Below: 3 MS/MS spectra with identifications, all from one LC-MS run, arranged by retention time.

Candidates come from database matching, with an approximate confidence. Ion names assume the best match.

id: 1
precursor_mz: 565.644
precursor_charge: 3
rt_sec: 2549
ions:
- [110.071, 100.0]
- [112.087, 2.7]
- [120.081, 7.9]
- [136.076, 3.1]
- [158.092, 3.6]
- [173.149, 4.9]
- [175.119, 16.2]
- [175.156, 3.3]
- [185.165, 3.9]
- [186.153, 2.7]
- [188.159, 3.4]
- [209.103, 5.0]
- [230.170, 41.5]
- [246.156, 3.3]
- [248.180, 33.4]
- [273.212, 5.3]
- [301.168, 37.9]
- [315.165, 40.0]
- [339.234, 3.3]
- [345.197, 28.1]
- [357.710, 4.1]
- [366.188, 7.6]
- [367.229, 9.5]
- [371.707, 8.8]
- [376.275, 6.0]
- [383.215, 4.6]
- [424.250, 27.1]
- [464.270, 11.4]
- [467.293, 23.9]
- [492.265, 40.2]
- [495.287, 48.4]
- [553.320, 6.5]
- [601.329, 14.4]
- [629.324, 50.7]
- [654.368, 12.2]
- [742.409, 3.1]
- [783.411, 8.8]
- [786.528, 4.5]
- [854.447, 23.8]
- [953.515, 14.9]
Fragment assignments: immonium H = 110.071 | immonium R-NH3 = 112.087 | immonium F = 120.081 | y1-NH3 = 158.092 | y1 = 175.119 | HA internal = 209.103 | intact tag = 230.170 | y2 = 246.156 | b3^2+ = 315.165 | b1 = 345.197 | y3-NH3 = 366.188 | b4^2+ = 371.707 | y3 = 383.215 | a2 = 464.270 | b2 = 492.265 | y5 = 553.320 | a3 = 601.329 | b3 = 629.324 | y6 = 654.368 | b4 = 742.409 | y7 = 783.411 | y8 = 854.447 | y9 = 953.515
Proposed peptide: (tmt)-DFHIVAETGIHAR
Confidence in the match: almost certain
Close rivals: nothing close
Calculated monoisotopic mass: 1693.9103 Da
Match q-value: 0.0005
Observed mass: 1693.910 Da

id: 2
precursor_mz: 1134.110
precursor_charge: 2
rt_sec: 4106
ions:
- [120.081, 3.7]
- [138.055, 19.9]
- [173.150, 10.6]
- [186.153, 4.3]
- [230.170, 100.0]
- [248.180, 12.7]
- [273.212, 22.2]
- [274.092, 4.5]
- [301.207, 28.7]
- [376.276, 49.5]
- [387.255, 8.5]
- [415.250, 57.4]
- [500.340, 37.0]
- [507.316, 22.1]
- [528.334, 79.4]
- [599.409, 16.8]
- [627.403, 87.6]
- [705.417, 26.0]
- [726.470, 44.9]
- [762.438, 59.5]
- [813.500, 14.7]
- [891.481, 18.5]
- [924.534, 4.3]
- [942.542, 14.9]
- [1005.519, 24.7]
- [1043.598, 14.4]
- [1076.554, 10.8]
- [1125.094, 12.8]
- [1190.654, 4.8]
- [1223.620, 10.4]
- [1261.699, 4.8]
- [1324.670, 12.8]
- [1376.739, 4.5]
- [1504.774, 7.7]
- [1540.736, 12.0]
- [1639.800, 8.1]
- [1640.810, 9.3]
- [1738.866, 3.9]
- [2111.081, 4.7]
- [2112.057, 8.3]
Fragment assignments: immonium F = 120.081 | intact tag = 230.170 | a1 = 273.212 | b1 = 301.207 | y1 = 376.276 | a2 = 387.255 | b2 = 415.250 | a3 = 500.340 | y2 = 507.316 | b3 = 528.334 | a4 = 599.409 | b4 = 627.403 | y4 = 705.417 | b5 = 726.470 | y5 = 762.438 | b6 = 813.500 | y6 = 891.481 | b7-H2O = 924.534 | b7 = 942.542 | y7 = 1005.519 | b8 = 1043.598 | y8 = 1076.554 | prec-NH3^2+ = 1125.094 | b9 = 1190.654 | y9 = 1223.620 | b10 = 1261.699 | y10 = 1324.670 | b12 = 1504.774 | y12 = 1540.736 | y13 = 1639.800 | y13 M+1 = 1640.810 | y14 = 1738.866
Proposed peptide: (tmt)-ANLVVSETFANEGPTMK(tmt) isolated at M+1
Confidence in the match: almost certain
Close rivals: nothing close
Calculated monoisotopic mass: 2265.2081 Da
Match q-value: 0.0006
Observed mass: 2266.205 Da (M+1 peak)

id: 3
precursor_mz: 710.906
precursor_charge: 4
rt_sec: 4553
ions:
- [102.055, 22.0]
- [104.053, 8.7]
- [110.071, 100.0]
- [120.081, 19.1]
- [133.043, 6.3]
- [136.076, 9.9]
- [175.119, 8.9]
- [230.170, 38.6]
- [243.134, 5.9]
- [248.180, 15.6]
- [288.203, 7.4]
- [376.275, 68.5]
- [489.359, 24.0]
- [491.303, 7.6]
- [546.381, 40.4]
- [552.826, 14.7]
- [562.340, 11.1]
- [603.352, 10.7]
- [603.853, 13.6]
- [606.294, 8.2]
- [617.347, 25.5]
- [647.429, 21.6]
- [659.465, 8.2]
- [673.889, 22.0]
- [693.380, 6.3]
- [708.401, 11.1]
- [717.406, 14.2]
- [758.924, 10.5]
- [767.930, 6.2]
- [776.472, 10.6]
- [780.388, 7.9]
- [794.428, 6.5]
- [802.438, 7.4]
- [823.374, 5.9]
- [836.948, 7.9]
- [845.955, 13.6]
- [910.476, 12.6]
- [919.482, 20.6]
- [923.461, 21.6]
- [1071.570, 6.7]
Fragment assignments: immonium E = 102.055 | immonium F = 120.081 | intact tag = 230.170 | EL internal = 243.134 | y1 = 376.275 | y2 = 489.359 | y3 = 546.381 | b6^2+ = 552.826 | b7^2+ = 617.347 | y4 = 647.429 | b8^2+ = 673.889 | b9-H2O^2+ = 708.401 | b9^2+ = 717.406 | b10-H2O^2+ = 758.924 | b10^2+ = 767.930 | y5 = 776.472 | b11-H2O^2+ = 802.438 | b12-H2O^2+ = 845.955 | b13-H2O^2+ = 910.476 | b13^2+ = 919.482
Proposed peptide: (tmt)-K(tmt)APSFDELSTSSEILETGIK(tmt) isolated at M+1
Confidence in the match: almost certain
Close rivals: nothing close
Calculated monoisotopic mass: 2838.5835 Da
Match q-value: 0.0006
Observed mass: 2839.595 Da (M+1 peak)

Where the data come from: Proteins were subjected to digestion with trypsin. Instrument: Q Exactive; fragmentation: HCD.